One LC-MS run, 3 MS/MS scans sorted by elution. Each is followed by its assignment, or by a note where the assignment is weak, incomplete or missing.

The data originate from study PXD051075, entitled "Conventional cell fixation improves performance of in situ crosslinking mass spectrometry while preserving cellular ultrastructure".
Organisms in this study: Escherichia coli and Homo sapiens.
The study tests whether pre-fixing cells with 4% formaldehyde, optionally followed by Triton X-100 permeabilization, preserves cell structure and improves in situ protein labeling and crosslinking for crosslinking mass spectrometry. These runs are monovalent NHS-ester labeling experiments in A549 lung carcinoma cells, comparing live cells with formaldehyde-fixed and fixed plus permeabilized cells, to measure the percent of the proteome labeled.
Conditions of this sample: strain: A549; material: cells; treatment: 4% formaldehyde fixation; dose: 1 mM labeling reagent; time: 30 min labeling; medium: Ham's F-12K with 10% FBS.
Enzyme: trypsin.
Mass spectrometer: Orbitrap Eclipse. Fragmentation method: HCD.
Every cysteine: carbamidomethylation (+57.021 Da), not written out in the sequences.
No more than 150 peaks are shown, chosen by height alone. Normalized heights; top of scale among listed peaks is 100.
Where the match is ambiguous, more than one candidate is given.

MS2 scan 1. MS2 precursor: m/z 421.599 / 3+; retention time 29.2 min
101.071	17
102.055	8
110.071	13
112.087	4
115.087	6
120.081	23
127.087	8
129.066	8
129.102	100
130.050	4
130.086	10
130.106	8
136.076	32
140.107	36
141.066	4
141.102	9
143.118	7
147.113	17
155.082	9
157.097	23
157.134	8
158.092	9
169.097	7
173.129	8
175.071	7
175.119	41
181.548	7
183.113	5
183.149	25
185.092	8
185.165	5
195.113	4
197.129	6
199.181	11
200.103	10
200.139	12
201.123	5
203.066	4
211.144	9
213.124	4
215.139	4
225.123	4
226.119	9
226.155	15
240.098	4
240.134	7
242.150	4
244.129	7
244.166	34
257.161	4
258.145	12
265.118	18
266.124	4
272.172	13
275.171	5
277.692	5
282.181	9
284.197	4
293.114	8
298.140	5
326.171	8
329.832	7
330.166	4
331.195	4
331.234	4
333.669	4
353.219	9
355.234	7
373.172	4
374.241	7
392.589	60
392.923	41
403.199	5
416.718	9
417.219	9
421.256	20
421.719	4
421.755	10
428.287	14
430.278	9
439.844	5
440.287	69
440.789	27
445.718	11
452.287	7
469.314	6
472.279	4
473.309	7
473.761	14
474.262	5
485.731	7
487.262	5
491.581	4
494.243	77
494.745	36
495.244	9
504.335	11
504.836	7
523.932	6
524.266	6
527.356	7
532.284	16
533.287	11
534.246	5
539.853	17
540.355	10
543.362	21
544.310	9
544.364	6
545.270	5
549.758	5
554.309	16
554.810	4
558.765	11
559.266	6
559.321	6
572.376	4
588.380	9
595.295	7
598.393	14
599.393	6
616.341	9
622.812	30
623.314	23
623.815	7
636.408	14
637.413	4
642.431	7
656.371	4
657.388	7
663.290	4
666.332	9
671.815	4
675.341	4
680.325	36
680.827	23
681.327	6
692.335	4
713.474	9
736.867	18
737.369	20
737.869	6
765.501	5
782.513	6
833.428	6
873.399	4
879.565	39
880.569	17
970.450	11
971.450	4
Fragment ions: {"129.102": "y1-H2O", "130.086": "y1-NH3", "130.106": "y1-H2O M+1", "147.113": "y1", "157.097": "a2", "185.092": "b2", "226.155": "y2-H2O", "244.166": "y2", "353.219": "int PK(+56.03)A", "355.234": "int K(+56.03)AV", "392.589": "y10³⁺", "392.923": "y10³⁺ M+1", "428.287": "y3", "440.287": "y7²⁺", "440.789": "y7²⁺ M+1", "452.287": "int PK(+56.03)AV", "504.335": "y8²⁺", "504.836": "y8²⁺ M+1", "527.356": "y4", "539.853": "y9²⁺", "540.355": "y9²⁺ M+1", "588.380": "y10²⁺", "598.393": "y5", "599.393": "y5 M+1", "636.408": "int PK(+56.03)AVK(+56.03)", "637.413": "int PK(+56.03)AVK(+56.03) M+1", "782.513": "y6", "879.565": "y7", "880.569": "y7 M+1"}
Candidate: SPAKPK(+56.03)AVK(+56.03)PK
Probability: 0.90
Other contenders: none close
Elemental formula: C59H103N15O15; Intensity explained: 34%; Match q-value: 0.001; Neutral mass: 1261.775 Da; Residues the ladder does not order: none

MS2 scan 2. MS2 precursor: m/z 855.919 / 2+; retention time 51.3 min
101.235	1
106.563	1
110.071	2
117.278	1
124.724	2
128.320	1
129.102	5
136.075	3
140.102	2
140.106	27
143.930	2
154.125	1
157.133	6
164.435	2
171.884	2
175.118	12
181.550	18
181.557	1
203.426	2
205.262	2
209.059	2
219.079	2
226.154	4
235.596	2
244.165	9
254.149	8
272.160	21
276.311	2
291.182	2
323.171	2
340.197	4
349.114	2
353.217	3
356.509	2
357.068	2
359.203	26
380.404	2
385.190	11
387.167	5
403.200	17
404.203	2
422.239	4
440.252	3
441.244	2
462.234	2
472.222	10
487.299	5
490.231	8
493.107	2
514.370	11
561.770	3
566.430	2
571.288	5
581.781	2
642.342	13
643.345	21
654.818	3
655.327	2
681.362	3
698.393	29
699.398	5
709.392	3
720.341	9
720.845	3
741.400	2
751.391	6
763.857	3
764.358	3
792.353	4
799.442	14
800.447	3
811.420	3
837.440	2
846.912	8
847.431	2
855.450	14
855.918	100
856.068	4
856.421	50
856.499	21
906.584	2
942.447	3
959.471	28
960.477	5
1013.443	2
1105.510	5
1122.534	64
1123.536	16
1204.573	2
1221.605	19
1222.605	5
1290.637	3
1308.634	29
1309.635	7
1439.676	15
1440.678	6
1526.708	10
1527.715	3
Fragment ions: {"136.075": "imm(Y)", "157.133": "a1", "175.118": "y1", "219.079": "int SM", "226.154": "int KP", "244.165": "a2", "254.149": "b2-H2O", "272.160": "b2", "340.197": "int PNK", "359.203": "y3", "385.190": "b3-H2O", "403.200": "b3", "404.203": "b3 M+1", "441.244": "int TPNK", "462.234": "a4", "472.222": "b4-H2O", "487.299": "y4", "490.231": "b4", "561.770": "y9²⁺", "571.288": "b5-H2O", "654.818": "y11²⁺", "681.362": "y6-NH3", "698.393": "y6", "699.398": "y6 M+1", "720.341": "y12²⁺", "720.845": "y12²⁺ M+1", "763.857": "y13²⁺", "764.358": "y13²⁺ M+1", "799.442": "y7", "800.447": "y7 M+1", "846.912": "p-H2O²⁺", "855.918": "p²⁺", "856.421": "p²⁺ M+1", "942.447": "y8-NH3", "959.471": "y8", "960.477": "y8 M+1", "1013.443": "b8", "1105.510": "y9-NH3", "1122.534": "y9", "1123.536": "y9 M+1", "1204.573": "y10-NH3", "1221.605": "y10", "1222.605": "y10 M+1", "1308.634": "y11", "1309.635": "y11 M+1", "1439.676": "y12", "1440.678": "y12 M+1", "1526.708": "y13", "1527.715": "y13 M+1"}
Candidate: K(+56.03)SMSVYCTPNKPSR
Probability: 0.90
Other contenders: none close
Elemental formula: C72H119N21O23S2; Intensity explained: 73%; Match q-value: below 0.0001; Neutral mass: 1709.823 Da; Residues the ladder does not order: P9-N10, P12-S13

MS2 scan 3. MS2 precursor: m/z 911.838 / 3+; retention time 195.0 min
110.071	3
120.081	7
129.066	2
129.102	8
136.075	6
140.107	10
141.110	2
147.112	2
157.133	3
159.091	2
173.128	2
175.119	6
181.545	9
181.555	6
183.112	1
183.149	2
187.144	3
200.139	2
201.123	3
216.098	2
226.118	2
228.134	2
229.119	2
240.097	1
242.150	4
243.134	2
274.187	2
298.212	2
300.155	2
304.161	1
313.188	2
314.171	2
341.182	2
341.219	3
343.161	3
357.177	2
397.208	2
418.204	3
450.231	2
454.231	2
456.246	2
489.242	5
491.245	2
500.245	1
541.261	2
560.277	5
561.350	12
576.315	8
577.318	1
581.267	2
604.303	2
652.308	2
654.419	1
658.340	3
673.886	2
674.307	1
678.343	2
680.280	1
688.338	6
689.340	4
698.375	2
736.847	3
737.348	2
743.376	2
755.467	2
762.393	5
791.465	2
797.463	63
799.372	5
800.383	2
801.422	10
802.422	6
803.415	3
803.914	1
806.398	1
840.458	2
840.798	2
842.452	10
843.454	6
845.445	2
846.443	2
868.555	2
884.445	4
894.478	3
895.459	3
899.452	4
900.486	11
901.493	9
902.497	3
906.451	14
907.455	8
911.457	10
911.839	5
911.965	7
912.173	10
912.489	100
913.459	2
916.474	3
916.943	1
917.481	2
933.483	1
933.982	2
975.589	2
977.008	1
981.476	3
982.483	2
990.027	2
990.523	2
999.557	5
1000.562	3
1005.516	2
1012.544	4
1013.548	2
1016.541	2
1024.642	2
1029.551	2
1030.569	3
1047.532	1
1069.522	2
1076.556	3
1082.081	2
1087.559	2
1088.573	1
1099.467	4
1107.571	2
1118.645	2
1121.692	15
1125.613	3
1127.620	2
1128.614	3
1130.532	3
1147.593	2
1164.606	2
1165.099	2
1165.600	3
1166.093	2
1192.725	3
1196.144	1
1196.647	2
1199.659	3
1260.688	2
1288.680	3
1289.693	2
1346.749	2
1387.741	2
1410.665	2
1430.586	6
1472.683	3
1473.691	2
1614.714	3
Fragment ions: {"110.071": "imm(H)", "120.081": "imm(F)", "129.102": "y1-H2O", "136.075": "imm(Y)", "147.112": "y1", "159.091": "imm(W)", "187.144": "a2", "450.231": "y7²⁺", "576.315": "y5", "577.318": "y5 M+1", "673.886": "b11²⁺", "743.376": "y12-NH3²⁺", "755.467": "b6", "762.393": "y6", "840.458": "y20³⁺", "840.798": "y20³⁺ M+1", "868.555": "b7", "899.452": "y7", "911.839": "p³⁺", "912.173": "p³⁺ M+1", "933.483": "y15²⁺", "933.982": "y15²⁺ M+1", "990.027": "y16²⁺", "990.523": "y16²⁺ M+1", "1012.544": "y8", "1013.548": "y8 M+1", "1082.081": "y17²⁺", "1118.645": "b9", "1125.613": "y9", "1196.144": "y19²⁺", "1196.647": "y19²⁺ M+1", "1288.680": "y10", "1289.693": "y10 M+1", "1346.749": "b11", "1387.741": "y11"}
Candidate: TLKDLK(+56.03)LSYLDVYLIHWPQGFK
Probability: 0.65
Other contenders: TLK(+56.03)DLKLSYLDVYLIHWPQGFK (0.10)
Neutral mass: 2732.492 Da